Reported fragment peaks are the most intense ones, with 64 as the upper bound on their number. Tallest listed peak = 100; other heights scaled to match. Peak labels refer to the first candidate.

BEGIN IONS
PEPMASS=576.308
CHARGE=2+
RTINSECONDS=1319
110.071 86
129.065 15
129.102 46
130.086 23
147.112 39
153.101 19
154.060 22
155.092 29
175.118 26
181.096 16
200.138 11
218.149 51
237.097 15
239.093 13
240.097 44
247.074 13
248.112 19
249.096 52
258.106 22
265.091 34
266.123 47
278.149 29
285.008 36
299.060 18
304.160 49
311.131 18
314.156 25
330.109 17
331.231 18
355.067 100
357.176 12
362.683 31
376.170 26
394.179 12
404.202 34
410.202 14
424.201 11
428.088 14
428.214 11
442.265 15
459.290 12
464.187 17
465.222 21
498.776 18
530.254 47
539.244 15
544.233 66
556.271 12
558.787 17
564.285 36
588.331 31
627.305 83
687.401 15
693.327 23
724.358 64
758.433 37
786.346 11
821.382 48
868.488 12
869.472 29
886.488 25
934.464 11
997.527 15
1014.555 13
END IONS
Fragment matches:
y1 147.112
y2 218.149
y3 331.231
y4 459.290
y5 588.331
y6 687.401
y7 758.433
y8 886.488
y9 1014.555
b2 266.123
b3 394.179
b4 465.222
b5 564.285
b6 693.327
b7 821.382
b8 934.464
y1-H2O 129.102
y1-NH3 130.086
y2-H2O 200.138
y4-NH3 442.265
y8-H2O 868.488
y8-NH3 869.472
y9-NH3 997.527
y9-H2O++ 498.776
b2-H2O 248.112
b2-NH3 249.096
b3-H2O 376.170
internal EQ-H2O 240.097
internal EQ 258.106
internal VEQ 357.176
internal QAVE 428.214
immonium H 110.071
Peptide: HQQAVEQIAK
Chance of being right: 99%
Alternatives: none
Modified residues: none
Calculated monoisotopic mass: 1150.6095 Da
Bonds covered: 9 of 9
From protein: Coiled-coil domain-containing protein 89 (CCDC89, Q8N998)
Location: 240-249
Species: Homo sapiens
Order not shown by the fragments: none

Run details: Source species: Homo sapiens. Acquired with HCD fragmentation.